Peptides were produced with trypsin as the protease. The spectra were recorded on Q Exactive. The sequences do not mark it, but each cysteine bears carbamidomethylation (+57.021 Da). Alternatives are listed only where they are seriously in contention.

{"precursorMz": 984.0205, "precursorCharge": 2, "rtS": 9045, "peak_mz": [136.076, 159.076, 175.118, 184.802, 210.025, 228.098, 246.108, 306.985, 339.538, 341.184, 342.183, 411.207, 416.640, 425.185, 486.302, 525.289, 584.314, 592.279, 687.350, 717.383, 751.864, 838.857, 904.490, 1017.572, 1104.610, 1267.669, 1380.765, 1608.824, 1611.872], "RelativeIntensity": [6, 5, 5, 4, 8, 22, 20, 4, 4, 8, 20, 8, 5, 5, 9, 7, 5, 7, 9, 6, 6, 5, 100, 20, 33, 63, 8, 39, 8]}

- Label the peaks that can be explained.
  175.118 = y1 | 486.302 = y4 | 904.490 = y8 | 1017.572 = y9 | 1104.610 = y10 | 1267.669 = y11 | 1380.765 = y12 | 1608.824 = y14 | 159.076 = b2 | 246.108 = b3 | 228.098 = b3-H2O | 341.184 = b4-H2O | 342.183 = int. LPM | 592.279 = int. PMIYS | 136.076 = Y immonium

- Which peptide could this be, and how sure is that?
  SASLPMIYSLPTGYPLTR [0.99]

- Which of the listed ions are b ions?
  b2 and b3.

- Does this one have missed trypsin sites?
  The peptide contains none.

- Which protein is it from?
  Ubiquitin carboxyl-terminal hydrolase (usp-4, V6CJY2), residues 644 to 661.